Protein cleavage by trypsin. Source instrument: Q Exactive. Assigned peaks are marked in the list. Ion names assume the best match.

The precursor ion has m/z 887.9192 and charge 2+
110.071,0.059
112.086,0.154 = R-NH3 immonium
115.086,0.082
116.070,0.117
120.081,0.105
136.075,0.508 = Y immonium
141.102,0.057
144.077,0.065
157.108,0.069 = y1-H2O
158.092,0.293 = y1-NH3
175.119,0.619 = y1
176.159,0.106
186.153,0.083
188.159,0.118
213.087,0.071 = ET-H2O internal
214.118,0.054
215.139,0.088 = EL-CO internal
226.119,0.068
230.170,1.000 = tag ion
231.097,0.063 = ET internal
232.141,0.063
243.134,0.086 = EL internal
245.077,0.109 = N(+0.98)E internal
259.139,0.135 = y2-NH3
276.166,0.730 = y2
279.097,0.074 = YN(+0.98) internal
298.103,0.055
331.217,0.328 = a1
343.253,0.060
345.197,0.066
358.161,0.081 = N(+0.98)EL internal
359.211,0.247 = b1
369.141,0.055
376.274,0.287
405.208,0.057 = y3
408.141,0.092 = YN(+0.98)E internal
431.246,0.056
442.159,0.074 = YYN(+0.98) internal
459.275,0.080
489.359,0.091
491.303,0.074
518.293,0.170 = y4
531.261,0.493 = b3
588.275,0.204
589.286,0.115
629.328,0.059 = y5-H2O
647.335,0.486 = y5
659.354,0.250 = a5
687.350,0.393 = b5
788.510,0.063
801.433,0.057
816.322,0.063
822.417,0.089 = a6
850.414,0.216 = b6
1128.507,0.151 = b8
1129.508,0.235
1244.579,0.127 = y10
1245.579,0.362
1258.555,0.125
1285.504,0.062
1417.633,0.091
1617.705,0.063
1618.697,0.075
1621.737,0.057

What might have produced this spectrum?
- (+229.16)-EGDGVYYN(+0.98)ELETR - 0.99

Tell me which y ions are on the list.
y1, y2, y3, y4, y5 and y10.

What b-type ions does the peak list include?
b1, b3, b5, b6 and b8.

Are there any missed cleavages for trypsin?
None were missed.

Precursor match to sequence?
Computed m/z 887.9203, giving -1.2 ppm error.